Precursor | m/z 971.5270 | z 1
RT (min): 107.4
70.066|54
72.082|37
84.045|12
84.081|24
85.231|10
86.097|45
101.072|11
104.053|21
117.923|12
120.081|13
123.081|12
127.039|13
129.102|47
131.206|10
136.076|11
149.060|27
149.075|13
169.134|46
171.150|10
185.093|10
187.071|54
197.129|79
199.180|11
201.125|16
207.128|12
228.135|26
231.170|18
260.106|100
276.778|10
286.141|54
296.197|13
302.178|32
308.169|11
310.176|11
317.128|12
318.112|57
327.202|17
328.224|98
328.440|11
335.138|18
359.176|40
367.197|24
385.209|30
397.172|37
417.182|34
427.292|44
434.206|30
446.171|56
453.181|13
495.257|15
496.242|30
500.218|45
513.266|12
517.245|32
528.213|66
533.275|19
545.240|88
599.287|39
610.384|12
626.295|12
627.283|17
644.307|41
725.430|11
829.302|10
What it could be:
#1 GEMQVVPVL	0.99
Modifications: none | Calculated monoisotopic mass: 970.5158 Da | Share of listed intensity explained: 45% | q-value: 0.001 | From protein: Exosome RNA helicase MTR4 (MTREX, P42285) | Species: Homo sapiens | Residues the ladder does not order: G1-E2, V8-L9
Identified fragments:
70.066|54 "imm. P"
72.082|37 "imm. V"
84.045|12 "imm. E-H2O"
84.081|24 "unknown"
85.231|10 "unknown"
86.097|45 "imm. L/I"
101.072|11 "imm. Q"
104.053|21 "imm. M"
117.923|12 "unknown"
120.081|13 "unknown"
123.081|12 "unknown"
127.039|13 "unknown"
129.102|47 "unknown"
131.206|10 "unknown"
136.076|11 "unknown"
149.060|27 "unknown"
149.075|13 "unknown"
169.134|46 "unknown"
171.150|10 "unknown"
185.093|10 "unknown"
187.071|54 "b2"
197.129|79 "unknown"
199.180|11 "unknown"
201.125|16 "unknown"
207.128|12 "unknown"
228.135|26 "unknown"
231.170|18 "y2"
260.106|100 "unknown"
276.778|10 "unknown"
286.141|54 "unknown"
296.197|13 "int. VVP"
302.178|32 "unknown"
308.169|11 "unknown"
310.176|11 "unknown"
317.128|12 "unknown"
318.112|57 "b3"
327.202|17 "int. QVV"
328.224|98 "y3"
328.440|11 "unknown"
335.138|18 "unknown"
359.176|40 "int. MQV"
367.197|24 "unknown"
385.209|30 "unknown"
397.172|37 "unknown"
417.182|34 "unknown"
427.292|44 "y4"
434.206|30 "unknown"
446.171|56 "b4"
453.181|13 "unknown"
495.257|15 "unknown"
496.242|30 "unknown"
500.218|45 "unknown"
513.266|12 "unknown"
517.245|32 "a5"
528.213|66 "b5-NH3"
533.275|19 "unknown"
545.240|88 "b5"
599.287|39 "unknown"
610.384|12 "unknown"
626.295|12 "b6-H2O"
627.283|17 "b6-NH3"
644.307|41 "b6"
725.430|11 "unknown"
829.302|10 "unknown"

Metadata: organism=Homo sapiens. Recorded for this sample: strain: HAP1; material: cultured cells; extract: HLA class I immunopeptides (W6/32 immunoprecipitation). Protease digestion: not performed. Instrument: Q Exactive HF; fragmentation: HCD.